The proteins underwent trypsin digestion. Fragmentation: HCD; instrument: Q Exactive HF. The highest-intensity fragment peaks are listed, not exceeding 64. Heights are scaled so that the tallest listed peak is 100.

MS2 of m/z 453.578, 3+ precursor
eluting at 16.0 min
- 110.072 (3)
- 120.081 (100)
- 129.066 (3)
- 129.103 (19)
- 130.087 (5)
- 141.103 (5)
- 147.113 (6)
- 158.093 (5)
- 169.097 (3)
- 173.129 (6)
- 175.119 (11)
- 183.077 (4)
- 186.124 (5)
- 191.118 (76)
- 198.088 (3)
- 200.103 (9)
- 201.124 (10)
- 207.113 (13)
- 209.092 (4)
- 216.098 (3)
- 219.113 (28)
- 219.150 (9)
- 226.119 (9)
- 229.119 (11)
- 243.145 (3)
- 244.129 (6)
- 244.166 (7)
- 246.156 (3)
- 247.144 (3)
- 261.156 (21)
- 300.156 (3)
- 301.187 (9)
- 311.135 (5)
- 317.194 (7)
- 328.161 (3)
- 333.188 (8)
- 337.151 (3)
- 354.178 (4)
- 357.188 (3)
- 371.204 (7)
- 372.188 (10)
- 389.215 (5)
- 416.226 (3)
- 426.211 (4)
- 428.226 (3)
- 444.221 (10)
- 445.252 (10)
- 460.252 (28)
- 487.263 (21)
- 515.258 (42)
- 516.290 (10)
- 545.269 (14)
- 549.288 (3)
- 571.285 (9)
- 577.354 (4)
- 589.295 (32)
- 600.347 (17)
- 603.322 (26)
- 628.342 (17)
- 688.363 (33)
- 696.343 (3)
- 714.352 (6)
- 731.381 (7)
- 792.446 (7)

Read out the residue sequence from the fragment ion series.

The precursor at m/z 453.578 with charge 3+ has a neutral mass of 1357.712 Da.

y ions: C-terminus first, starting mass water plus a proton (19.018):
y1 175.119: +156.101 = R
y2 246.156: +71.037 = A
y3 317.194: +71.038 = A
y4 445.252: +128.058 = Q
y5 516.290: +71.038 = A
y6 603.322: +87.032 = S
y7 731.381: +128.059 = Q
Delta (MH+ - last y): 627.34 = an unassigned stretch

b ions, from the N-terminus, starting at a proton (1.007):
b(n) 357.188: +356.181 = an unassigned stretch
b(n) 444.221: +87.033 = S
b(n) 515.258: +71.037 = A
b(n) 628.342: +113.084 = L/I

So far the sequence reads (356.181 Da)SALQSAQAAR, with masses in place of the unread parts. Mass does not tell L from I, so L stands for either.

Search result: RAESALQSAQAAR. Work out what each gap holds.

- RAE: calculated 356.181, observed 356.181
The peptide's calculated mass is 1357.706 Da.

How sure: confident
Peak assignments:
y1-NH3 158.09
y1 175.12
y2 246.16
y3 317.19
b3 357.19
a4 416.23
b4-H2O 426.21
y4-NH3 428.23
b4 444.22
y4 445.25
a5 487.26
b5 515.26
y5 516.29
a6 600.35
y6 603.32
b6 628.34
y7-NH3 714.35
y7 731.38